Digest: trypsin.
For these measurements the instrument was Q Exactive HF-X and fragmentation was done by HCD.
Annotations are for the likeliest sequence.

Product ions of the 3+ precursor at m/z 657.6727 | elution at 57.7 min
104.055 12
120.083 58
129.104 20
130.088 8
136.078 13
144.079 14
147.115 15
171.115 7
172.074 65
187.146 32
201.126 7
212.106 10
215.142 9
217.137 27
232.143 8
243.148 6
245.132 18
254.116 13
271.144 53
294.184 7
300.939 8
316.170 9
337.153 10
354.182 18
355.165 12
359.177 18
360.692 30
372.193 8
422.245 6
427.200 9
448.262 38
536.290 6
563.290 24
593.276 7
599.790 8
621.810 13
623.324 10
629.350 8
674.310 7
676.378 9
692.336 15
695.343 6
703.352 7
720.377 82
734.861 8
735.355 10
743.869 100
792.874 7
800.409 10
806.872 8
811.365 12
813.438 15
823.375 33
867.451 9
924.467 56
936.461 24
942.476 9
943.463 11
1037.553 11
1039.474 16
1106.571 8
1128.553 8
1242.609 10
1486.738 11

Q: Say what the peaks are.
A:
743.869 y12^2
172.074 b2
120.083 immonium F
924.467 y8-18
271.144 b3
448.262 y4
187.146 internal TI-28
217.137 internal PF-28
563.290 y5
129.104 y1-18
245.132 internal PF
354.182 b4-18
359.177 internal PFN
813.438 y7
147.115 y1
144.079 a2
621.810 y10^2
254.116 b3-17
811.365 internal PFNWEH
355.165 b4-17
1486.738 y12
800.409 y13^2
735.355 y12-17^2
1242.609 y10
942.476 y8
215.142 internal TI
676.378 y6
1128.553 y9
734.861 y12-18^2
372.193 b4
130.088 y1-17
294.184 y2
201.126 internal VT
695.343 y11^2
243.148 a3

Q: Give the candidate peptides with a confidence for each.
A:
- NGVTIPFNWEHIN[Deamidated]GPFK: 0.99

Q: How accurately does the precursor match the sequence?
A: Against the calculated m/z of 657.6635, the error is +14.0 ppm.

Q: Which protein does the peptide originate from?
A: ABC transporter ATP-binding protein (KII88_04880, A0AB35FZ15, Leuconostoc gelidum), residues 255 to 271; number of other genes with the same peptide: 2.

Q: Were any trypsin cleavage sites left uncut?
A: None present.

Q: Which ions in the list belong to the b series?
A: b2, b3 and b4.